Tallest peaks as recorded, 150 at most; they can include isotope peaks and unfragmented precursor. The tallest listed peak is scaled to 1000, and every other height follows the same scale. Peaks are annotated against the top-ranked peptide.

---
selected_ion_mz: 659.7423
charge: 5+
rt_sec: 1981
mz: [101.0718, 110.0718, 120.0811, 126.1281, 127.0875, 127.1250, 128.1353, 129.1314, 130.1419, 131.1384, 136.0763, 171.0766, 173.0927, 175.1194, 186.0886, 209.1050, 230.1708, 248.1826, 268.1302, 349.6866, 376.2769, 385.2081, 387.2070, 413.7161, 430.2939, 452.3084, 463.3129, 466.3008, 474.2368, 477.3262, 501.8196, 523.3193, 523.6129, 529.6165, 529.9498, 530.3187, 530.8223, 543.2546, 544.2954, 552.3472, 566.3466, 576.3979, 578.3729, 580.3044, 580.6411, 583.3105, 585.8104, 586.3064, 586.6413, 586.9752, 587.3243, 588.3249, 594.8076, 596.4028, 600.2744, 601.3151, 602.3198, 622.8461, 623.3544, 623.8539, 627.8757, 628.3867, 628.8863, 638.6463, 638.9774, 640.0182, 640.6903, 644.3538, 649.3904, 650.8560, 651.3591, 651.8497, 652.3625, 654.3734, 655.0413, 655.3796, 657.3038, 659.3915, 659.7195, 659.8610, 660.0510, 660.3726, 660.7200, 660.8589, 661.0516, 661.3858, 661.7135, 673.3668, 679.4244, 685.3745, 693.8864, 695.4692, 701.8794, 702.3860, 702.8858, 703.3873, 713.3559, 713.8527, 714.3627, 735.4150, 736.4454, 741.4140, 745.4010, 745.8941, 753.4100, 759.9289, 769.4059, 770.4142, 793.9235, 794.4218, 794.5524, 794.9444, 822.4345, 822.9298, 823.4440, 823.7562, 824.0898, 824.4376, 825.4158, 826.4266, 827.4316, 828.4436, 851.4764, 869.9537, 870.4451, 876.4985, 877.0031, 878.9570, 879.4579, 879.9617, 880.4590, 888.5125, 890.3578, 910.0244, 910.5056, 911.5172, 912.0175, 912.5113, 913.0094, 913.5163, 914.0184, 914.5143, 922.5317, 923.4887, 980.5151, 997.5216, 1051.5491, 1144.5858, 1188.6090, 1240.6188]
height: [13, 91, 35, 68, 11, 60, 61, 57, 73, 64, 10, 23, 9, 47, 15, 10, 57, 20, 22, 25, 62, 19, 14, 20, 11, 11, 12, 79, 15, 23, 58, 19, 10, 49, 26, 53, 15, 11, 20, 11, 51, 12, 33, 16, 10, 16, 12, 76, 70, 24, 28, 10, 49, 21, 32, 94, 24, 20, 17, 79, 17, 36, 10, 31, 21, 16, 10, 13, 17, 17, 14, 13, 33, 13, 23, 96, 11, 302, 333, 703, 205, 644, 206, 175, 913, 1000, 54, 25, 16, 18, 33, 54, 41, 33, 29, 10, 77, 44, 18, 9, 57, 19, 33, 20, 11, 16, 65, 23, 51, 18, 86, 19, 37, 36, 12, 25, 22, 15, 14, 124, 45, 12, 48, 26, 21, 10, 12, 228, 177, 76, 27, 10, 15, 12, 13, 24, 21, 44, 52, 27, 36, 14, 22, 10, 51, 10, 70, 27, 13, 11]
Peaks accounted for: 101.0718 (imm. Q) | 120.0811 (imm. F) | 126.1281 (reporter ion) | 127.1250 (reporter ion) | 128.1353 (reporter ion) | 129.1314 (reporter ion) | 130.1419 (reporter ion) | 131.1384 (reporter ion) | 175.1194 (y1) | 230.1708 (cleaved tag) | 268.1302 (int. GPP[Oxidation]) | 474.2368 (y4) | 529.6165 (y14+++) | 529.9498 (y14+++ isotope) | 543.2546 (int. PP[Oxidation]GFQ) | 544.2954 (b3) | 583.3105 (b4-H2O) | 586.3064 (y16+++) | 586.6413 (y16+++ isotope) | 586.9752 (y16+++ 2nd isotope) | 587.3243 (y9++) | 600.2744 (int. PP[Oxidation]GFQG) | 601.3151 (b4) | 602.3198 (b4 isotope) | 622.8461 (y10++) | 673.3668 (y11++) | 701.8794 (y12++) | 702.3860 (y12++ isotope) | 702.8858 (y12++ 2nd isotope) | 703.3873 (y12++ 3rd isotope) | 741.4140 (a6) | 745.4010 (y13++) | 769.4059 (b6) | 770.4142 (b6 isotope) | 793.9235 (y14++) | 794.4218 (y14++ isotope) | 822.4345 (y15++) | 822.9298 (y15++ isotope) | 823.7562 (y23+++) | 824.0898 (y23+++ isotope) | 826.4266 (b7) | 827.4316 (b7 isotope) | 869.9537 (y16-H2O++) | 878.9570 (y16++) | 879.4579 (y16++ isotope) | 879.9617 (y16++ 2nd isotope) | 880.4590 (y16++ 3rd isotope) | 888.5125 (y6) | 923.4887 (b8) | 1240.6188 (b11)
Proposed peptide: [TMT6plex]-GEQGPAGPP[Oxidation]GFQGLP[Oxidation]GPSGTAGEVGK[TMT6plex]P[Oxidation]GER
Posterior probability: 70%
Could also be: none of these (prob. 30%)
Neutral mass: 3293.675 Da

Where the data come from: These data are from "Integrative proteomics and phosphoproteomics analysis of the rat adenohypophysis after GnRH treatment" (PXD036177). Material from Rattus norvegicus was analysed. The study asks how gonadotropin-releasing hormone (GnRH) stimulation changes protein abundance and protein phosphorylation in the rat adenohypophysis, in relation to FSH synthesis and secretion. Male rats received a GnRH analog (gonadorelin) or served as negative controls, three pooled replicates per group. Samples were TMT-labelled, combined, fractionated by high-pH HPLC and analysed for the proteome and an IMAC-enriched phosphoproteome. Sample details: material: adenohypophysis; multiplexed conditions: negative control and GnRH (gonadorelin) treated. Cleavage enzyme: trypsin. Measured on Q Exactive HF (HCD).